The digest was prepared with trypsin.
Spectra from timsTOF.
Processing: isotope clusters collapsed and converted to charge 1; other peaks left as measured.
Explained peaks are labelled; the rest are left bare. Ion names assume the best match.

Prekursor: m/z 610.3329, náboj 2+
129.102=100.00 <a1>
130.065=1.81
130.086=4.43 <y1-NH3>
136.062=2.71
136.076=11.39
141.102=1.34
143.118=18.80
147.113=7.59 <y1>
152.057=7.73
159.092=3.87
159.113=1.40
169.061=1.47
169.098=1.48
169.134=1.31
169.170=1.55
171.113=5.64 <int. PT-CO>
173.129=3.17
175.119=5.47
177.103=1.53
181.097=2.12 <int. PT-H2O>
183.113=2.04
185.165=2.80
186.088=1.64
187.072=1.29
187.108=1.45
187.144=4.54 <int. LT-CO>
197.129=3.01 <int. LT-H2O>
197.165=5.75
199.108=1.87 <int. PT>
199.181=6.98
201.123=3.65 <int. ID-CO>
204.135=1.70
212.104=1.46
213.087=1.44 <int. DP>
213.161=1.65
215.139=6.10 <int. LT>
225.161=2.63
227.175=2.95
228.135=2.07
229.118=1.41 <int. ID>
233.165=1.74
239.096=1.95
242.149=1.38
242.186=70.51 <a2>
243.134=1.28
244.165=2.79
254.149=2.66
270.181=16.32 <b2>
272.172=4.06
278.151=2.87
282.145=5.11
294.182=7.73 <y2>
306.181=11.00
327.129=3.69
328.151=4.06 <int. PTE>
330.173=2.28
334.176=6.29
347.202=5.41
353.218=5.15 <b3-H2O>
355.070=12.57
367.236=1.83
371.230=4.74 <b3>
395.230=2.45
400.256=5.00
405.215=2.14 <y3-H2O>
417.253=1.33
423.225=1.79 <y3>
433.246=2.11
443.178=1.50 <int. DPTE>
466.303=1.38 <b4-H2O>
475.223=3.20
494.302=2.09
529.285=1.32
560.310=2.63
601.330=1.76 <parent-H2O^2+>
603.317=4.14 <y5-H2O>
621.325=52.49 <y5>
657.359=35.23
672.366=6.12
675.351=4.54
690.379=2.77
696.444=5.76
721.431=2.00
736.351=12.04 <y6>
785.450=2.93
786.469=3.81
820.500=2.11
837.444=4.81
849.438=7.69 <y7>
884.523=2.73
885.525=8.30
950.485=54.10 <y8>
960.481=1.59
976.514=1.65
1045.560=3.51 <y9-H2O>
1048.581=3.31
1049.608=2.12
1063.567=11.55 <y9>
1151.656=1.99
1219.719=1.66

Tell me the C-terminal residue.
Lysine, symbol K.

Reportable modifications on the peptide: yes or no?
Yes. Modification list: carbamidomethylation on the N-terminus.

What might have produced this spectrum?
[+57.0215]-VLTIDPTEFK
How sure: 85%
Close rivals: another sequence or form (15%)

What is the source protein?
Coatomer subunit alpha (Copa, Q8CIE6), residues 589 to 598.

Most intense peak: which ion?
The peak at m/z 129.102 belongs to a1, i.e. the first residue (V), charge 1+, minus CO.

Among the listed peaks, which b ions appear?
b2 and b3.

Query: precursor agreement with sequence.
The computed m/z is 610.3321; the error is therefore +1.3 ppm.